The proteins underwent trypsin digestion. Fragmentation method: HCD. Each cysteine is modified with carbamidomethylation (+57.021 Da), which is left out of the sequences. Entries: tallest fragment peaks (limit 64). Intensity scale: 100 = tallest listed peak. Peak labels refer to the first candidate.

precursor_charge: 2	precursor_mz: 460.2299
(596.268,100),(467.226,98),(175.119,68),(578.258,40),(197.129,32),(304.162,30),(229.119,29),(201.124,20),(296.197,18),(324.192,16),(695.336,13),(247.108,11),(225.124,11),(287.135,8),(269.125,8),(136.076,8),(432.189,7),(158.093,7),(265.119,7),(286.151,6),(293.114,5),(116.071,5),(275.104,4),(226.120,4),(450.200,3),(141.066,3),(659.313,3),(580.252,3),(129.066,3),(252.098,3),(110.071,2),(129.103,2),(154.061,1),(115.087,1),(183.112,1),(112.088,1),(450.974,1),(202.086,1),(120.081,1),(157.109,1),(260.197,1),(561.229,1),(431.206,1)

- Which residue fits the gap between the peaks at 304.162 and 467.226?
  Spacing 163.064 -> tyrosine (Y), residue mass 163.063.

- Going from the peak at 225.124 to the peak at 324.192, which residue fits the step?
  They sit 99.068 apart, and that matches valine (V) (residue mass 99.068).

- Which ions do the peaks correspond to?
  175.119: y1 +R | 304.162: y2 +E | 467.226: y3 +Y | 596.268: y4 +E | 695.336: y5 +V | 225.124: b2 +[Gln->pyro-Glu]-QL | 324.192: b3 +V | 157.109: y1-18 | 158.093: y1-17 | 286.151: y2-18 | 287.135: y2-17 | 450.200: y3-17 | 578.258: y4-18 | 197.129: a2 | 296.197: a3 | 201.124: int(VE-28) | 229.119: int(VE) | 265.119: int(EY-28) | 275.104: int(EY-18) | 293.114: int(EY) | 112.088: imm R-17 | 136.076: imm Y

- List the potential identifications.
  * [Gln->pyro-Glu]-QLVEYER: confident, 99%

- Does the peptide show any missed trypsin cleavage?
  There are none.

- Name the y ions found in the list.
  y1, y2, y3, y4 and y5.